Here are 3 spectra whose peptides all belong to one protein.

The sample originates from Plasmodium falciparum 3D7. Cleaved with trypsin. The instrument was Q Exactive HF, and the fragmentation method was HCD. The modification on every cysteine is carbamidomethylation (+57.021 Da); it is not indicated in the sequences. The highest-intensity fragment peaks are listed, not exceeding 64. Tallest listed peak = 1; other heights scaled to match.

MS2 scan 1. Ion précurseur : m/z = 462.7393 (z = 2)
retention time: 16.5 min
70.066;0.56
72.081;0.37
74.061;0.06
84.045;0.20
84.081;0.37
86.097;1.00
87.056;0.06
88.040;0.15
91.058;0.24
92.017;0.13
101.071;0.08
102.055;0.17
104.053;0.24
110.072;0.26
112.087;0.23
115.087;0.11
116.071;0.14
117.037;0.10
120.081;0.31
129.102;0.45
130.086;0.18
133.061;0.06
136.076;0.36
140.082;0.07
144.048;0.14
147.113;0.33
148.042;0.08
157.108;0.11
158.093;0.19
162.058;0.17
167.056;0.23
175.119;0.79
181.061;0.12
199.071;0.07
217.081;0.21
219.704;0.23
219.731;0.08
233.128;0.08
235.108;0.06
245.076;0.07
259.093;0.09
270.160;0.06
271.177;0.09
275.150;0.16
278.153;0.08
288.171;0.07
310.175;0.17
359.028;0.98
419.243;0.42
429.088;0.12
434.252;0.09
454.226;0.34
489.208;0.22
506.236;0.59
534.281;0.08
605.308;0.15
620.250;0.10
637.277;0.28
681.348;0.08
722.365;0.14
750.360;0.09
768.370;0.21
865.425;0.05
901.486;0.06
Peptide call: RYADMLR, probability 99%
Peak identities:
86.097: L/I immonium
175.119: y(1)
506.236: b(4)
419.243: y(3)
136.076: Y immonium
454.226: parent-NH3 2+
637.277: b(5)
104.053: M immonium
112.087: R-NH3 immonium
489.208: b(4)-NH3
768.370: y(6)
158.093: y(1)-NH3
88.040: D immonium
605.308: y(5)
722.365: a(6)
157.108: y(1)-H2O
620.250: b(5)-NH3
271.177: y(2)-NH3
750.360: b(6)

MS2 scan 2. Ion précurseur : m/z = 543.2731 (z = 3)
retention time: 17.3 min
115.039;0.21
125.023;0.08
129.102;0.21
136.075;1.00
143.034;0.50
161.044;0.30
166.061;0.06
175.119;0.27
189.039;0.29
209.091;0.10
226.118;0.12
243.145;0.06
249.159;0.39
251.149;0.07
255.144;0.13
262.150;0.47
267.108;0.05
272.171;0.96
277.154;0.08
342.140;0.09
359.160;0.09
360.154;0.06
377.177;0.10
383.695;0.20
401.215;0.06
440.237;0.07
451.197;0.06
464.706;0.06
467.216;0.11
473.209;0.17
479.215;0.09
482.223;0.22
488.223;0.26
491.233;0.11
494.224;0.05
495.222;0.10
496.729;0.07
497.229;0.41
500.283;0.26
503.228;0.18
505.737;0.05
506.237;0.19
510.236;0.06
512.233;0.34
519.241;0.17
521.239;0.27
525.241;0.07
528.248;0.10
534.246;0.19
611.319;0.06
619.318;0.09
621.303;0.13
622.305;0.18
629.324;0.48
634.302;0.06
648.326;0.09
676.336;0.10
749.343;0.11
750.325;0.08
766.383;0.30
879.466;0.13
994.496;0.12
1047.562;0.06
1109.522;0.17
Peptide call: LYNKDDIHEVEPR, probability 99%
Peak identities:
136.075: Y immonium
272.171: y(2)
629.324: y(5)
249.159: a(2)
766.383: y(6)
175.119: y(1)
500.283: y(4)
383.695: y(6) 2+
1109.522: y(9)
255.144: y(2)-NH3
879.466: y(7)
994.496: y(8)
749.343: b(6)
676.336: y(11) 2+
495.222: internal DIHE
277.154: b(2)
440.237: y(7) 2+
251.149: internal IH
243.145: internal NK
401.215: y(3)
611.319: y(5)-H2O
267.108: internal HE

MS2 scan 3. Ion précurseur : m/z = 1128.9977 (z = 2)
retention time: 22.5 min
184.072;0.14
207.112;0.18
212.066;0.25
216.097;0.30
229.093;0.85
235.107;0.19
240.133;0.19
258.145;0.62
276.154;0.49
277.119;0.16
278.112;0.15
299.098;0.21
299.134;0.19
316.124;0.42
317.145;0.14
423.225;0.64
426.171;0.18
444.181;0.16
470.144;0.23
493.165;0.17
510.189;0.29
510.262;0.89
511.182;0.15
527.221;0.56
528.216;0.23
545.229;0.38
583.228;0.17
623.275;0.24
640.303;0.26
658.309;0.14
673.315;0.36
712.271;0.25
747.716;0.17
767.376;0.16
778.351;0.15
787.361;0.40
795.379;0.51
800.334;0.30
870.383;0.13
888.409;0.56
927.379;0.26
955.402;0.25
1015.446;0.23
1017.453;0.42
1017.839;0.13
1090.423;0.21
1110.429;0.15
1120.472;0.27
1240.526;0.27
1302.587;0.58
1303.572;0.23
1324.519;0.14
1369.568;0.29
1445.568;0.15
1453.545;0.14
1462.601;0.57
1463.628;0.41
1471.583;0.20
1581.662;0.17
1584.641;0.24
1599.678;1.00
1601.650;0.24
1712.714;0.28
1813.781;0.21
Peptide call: NNSQTIHCGDIETNYSFEK, probability 99%
Peak identities:
1599.678: y(13)
510.262: y(4)
229.093: b(2)
423.225: y(3)
258.145: y(2)-H2O
1302.587: y(11)
1462.601: y(12)
888.409: y(7)
527.221: b(5)-H2O
795.379: b(7)
276.154: y(2)
1017.453: y(8)
316.124: b(3)
787.361: y(6)
545.229: b(5)
673.315: y(5)
800.334: y(13) 2+
216.097: internal SQ
1369.568: b(12)
1120.472: parent-NH3 2+
1240.526: b(11)
640.303: b(6)-H2O
955.402: b(8)
212.066: b(2)-NH3
623.275: y(10) 2+
1584.641: b(14)
470.144: internal HCGD
299.098: b(3)-NH3
1813.781: y(15)
299.134: internal SQT-H2O
235.107: internal SF
207.112: internal SF-CO
426.171: b(4)-H2O
1581.662: y(13)-H2O
277.119: internal FE
767.376: a(7)
444.181: b(4)
1110.429: b(10)-NH3
278.112: internal NY
1445.568: y(12)-NH3
778.351: b(7)-NH3
658.309: b(6)
317.145: internal SQT
870.383: y(7)-H2O

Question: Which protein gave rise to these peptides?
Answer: Malate:quinone oxidoreductase (PF3D7_0616800, C6KT09).

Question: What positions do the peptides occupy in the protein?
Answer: NNSQTIHCGDIETNYSFEK (117-135), RYADMLR (141-147), LYNKDDIHEVEPR (196-208).

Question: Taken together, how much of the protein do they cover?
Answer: A total of 39 of 521 residues (7%).